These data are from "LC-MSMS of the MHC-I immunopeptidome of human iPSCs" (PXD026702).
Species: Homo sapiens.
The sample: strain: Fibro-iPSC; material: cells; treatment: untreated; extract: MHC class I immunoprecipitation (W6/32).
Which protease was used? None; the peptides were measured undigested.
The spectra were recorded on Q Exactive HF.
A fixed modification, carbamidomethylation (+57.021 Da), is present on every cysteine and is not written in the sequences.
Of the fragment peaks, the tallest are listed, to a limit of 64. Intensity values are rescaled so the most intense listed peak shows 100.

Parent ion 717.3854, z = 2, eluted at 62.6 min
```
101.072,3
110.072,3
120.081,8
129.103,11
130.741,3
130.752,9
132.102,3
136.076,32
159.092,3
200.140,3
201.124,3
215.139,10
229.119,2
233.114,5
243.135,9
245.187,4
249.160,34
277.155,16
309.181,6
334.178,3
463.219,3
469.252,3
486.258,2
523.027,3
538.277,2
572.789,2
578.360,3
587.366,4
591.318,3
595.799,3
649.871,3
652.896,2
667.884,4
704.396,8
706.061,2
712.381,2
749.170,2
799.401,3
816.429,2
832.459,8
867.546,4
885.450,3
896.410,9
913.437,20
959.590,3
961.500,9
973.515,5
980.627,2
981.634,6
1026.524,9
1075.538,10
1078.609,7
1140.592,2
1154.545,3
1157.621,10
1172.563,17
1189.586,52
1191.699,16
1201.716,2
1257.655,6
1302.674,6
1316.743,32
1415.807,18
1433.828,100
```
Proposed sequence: YLGEKIQENNII [0.99]
Theoretical neutral mass: 1432.7562 Da | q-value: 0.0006 | Protein match: FAD-dependent oxidoreductase domain-containing protein 1 (FOXRED1, Q96CU9) | Measured neutral mass: 1432.756 Da
Peak labels:
- Q immonium, 101.072
- y1, 132.102
- Y immonium, 136.076
- y2, 245.187
- a2, 249.160
- b2, 277.155
- b3, 334.178
- b4, 463.219
- b9 2+, 538.277
- b5, 591.318
- b6, 704.396
- b7, 832.459
- b8, 961.500
- b9, 1075.538
- y10-NH3, 1140.592
- y10, 1157.621
- b10-NH3, 1172.563
- b10, 1189.586
- b11, 1302.674